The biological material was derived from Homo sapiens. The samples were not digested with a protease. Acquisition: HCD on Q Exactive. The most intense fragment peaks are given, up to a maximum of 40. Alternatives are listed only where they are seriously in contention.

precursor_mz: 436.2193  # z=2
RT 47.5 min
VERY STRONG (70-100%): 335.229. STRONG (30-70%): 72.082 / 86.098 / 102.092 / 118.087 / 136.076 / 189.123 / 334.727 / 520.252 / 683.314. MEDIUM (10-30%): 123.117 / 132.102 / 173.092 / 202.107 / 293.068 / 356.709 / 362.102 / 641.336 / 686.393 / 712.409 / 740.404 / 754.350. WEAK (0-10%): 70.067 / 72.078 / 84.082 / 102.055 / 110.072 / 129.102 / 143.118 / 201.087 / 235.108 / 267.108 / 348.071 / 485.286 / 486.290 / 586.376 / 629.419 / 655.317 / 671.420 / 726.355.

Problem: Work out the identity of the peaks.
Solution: 118.087 -> y1 +V | 189.123 -> y2 +A | 267.108 -> b2 +HE | 520.252 -> b5 +GPV | 683.314 -> b6 +Y | 754.350 -> b7 +A | 655.317 -> a6 | 726.355 -> a7 | 70.067 -> immonium P | 72.082 -> immonium V | 102.055 -> immonium E | 110.072 -> immonium H | 136.076 -> immonium Y

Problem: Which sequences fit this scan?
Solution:
#1 HEGPVYAV: 98%

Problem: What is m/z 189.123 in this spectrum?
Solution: Ion y2 is the peak at m/z 189.123: the last 2 residues (AV), charge 1+.

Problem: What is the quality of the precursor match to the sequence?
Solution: m/z calculated: 436.2191. Resulting error: +0.5 ppm.

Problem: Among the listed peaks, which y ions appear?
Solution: y1 and y2.

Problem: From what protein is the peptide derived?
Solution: Elongator complex protein 2 (ELP2, Q6IA86), residues 106 to 113.